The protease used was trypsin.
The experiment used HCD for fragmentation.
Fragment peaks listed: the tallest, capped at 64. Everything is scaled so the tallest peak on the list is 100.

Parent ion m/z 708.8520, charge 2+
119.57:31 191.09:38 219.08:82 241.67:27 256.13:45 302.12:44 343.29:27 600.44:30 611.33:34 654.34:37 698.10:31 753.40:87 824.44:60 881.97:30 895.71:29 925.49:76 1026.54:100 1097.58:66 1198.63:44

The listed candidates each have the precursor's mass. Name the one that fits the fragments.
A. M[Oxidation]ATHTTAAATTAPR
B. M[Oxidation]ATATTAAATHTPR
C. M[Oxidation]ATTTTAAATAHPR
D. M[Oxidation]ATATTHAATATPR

The answer is B.

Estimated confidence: almost certain
Ions assigned: 1026.54 y10 | 753.40 y7 | 219.08 b2 | 925.49 y9 | 1097.58 y11 | 824.44 y8 | 1198.63 y12 | 302.12 b3-H2O | 191.09 a2 | 611.33 y5